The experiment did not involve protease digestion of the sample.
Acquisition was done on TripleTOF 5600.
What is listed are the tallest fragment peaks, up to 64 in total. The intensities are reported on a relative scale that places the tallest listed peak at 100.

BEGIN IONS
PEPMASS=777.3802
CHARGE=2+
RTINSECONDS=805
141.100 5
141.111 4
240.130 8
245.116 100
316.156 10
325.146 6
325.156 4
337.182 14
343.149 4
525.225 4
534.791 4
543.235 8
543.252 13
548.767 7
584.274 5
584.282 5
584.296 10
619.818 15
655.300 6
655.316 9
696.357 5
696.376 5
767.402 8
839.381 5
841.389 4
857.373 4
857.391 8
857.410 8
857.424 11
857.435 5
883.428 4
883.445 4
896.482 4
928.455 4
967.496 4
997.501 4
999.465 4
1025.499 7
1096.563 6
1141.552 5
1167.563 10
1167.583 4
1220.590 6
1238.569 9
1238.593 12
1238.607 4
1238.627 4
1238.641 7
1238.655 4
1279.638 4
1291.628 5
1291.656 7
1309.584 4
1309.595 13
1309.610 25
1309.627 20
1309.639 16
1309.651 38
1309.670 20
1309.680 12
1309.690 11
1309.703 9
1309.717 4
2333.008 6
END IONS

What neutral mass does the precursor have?
It is 1552.746 Da, since (m/z − 1.00728) × 2 gives that value.

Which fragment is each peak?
{"y2 +PE": 245.116, "y3 +A": 316.156, "y10": 883.428, "b4": 343.149, "b6 +AE": 543.235, "b9 +KGE": 857.391, "b11 +PA": 1025.499, "b12 +A": 1096.563, "b12²⁺": 548.767, "b13 +A": 1167.563, "b13²⁺": 584.282, "b14 +A": 1238.607, "b14²⁺": 619.818, "b15 +A": 1309.639, "b15²⁺": 655.316, "b4-H2O": 325.146, "b6-H2O": 525.225, "b9-H2O": 839.381, "b14-H2O": 1220.590, "b15-H2O": 1291.628, "a11": 997.501, "internal PAA": 240.130, "internal PSAAEK": 584.296}

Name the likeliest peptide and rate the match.
SPSAAEKGEPAAAAAPE - secure

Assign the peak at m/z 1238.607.
The ion at m/z 1238.607 is b14, corresponding to the first 14 residues (SPSAAEKGEPAAAA), charge 1+.

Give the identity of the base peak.
The signal at m/z 245.116 corresponds to y2, namely the last 2 residues (PE), charge 1+.

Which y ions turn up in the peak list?
y2, y3 and y10.